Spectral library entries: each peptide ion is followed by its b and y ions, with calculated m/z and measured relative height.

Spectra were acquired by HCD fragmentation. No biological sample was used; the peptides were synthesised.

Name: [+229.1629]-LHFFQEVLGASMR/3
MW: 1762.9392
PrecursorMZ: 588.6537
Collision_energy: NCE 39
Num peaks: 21
175.119 220 y1
240.660 160 b2^2+
314.194 340 b3^2+
343.254 340 b1
387.729 160 b4^2+
393.191 50 y3
451.758 380 b5^2+
464.229 90 y4
480.313 999 b2
516.279 300 b6^2+
521.250 619 y5
565.813 40 b7^2+
627.382 400 b3
634.334 609 y6
733.403 310 y7
774.450 270 b4
862.445 280 y8
902.509 60 b5
990.504 120 y9
1031.551 80 b6
1137.572 30 y10

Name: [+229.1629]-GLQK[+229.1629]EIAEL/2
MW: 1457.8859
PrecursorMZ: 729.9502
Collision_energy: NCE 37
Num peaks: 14
132.102 10 y1
287.192 150 b1
400.276 150 b2
443.300 140 b4^2+
507.821 999 b5^2+
528.334 140 b3
564.363 589 b6^2+
599.882 490 b7^2+
664.403 450 b8^2+
931.566 50 y6
1014.635 30 b5
1059.625 30 y7
1127.719 10 b6
1172.709 50 y8

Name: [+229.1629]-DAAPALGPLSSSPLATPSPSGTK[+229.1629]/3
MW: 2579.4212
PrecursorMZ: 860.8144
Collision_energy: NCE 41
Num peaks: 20
345.197 170 b1
359.718 160 y5^2+
376.276 400 y1
416.234 260 b2
477.323 120 y2
487.271 859 b3
534.345 250 y3
584.324 90 b4
621.377 190 y4
655.361 839 b5
718.430 629 y5
768.445 559 b6
805.462 170 y6
825.467 999 b7
902.514 629 y7
1003.562 150 y8
1035.604 40 b9
1074.599 50 y9
1122.636 40 b10
1284.736 40 y11

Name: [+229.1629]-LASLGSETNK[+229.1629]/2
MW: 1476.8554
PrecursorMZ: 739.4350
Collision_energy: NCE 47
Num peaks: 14
343.254 999 b1
376.276 430 y1
414.291 619 b2
490.319 150 y2
501.323 579 b3
591.366 180 y3
614.407 120 b4
671.429 130 b5
720.409 30 y4
758.461 80 b6
807.441 30 y5
864.462 80 y6
887.504 50 b7
977.547 30 y7

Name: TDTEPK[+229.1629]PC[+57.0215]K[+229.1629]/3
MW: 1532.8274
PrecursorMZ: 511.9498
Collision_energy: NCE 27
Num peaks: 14
217.082 120 b2
317.183 230 y3^2+
318.130 70 b3
376.276 20 y1
447.172 70 b4
451.245 60 b6^2+
495.812 50 y4^2+
536.306 20 y2
544.339 999 y5^2+
608.860 80 y6^2+
633.359 300 y3
659.384 160 y7^2+
716.897 20 y8^2+
901.483 30 b6

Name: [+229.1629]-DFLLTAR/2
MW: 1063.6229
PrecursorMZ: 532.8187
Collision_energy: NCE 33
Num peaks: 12
175.119 999 y1
246.156 90 y2
345.197 430 b1
347.204 60 y3
460.288 100 y4
492.266 240 b2
573.372 110 y5
605.350 689 b3
718.434 639 b4
720.440 490 y6
819.481 380 b5
890.518 200 b6

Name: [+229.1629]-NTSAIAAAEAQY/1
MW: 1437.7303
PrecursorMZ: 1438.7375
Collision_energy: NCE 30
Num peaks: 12
310.140 20 y2
344.213 190 b1
445.261 170 b2
532.293 330 b3
603.330 969 b4
716.414 969 b5
787.451 999 b6
858.488 779 b7
929.525 440 b8
1058.568 509 b9
1129.605 190 b10
1257.664 100 b11

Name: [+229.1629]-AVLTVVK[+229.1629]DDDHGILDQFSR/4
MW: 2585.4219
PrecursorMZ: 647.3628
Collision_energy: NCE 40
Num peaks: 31
175.119 150 y1
262.151 30 y2
301.207 160 b1
400.276 210 b2
409.219 40 y3
513.360 190 b3
536.780 40 y9^2+
537.278 420 y4
551.319 110 b11^3+
570.326 170 b12^3+
585.405 100 b7^2+
608.021 10 b13^3+
614.407 220 b4
642.918 120 b8^2+
652.305 210 y5
684.058 30 b15^3+
700.432 250 b9^2+
713.476 130 b5
757.945 999 b10^2+
765.389 360 y6
812.544 40 b6
826.475 30 b11^2+
854.985 20 b12^2+
878.473 130 y7
887.950 20 y13^2+
935.495 340 y8
937.484 50 y14^2+
1037.542 10 y16^2+
1072.553 50 y9
1187.580 10 y10
1417.634 10 y12

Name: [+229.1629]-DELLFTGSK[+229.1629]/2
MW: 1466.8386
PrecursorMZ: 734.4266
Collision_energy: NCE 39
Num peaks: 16
345.197 549 b1
376.276 290 y1
463.308 160 y2
474.240 999 b2
520.329 390 y3
587.324 829 b3
621.377 440 y4
700.408 589 b4
768.445 420 y5
847.476 230 b5
881.529 190 y6
948.524 80 b6
994.613 80 y7
1005.545 40 b7
1092.578 20 b8
1123.656 70 y8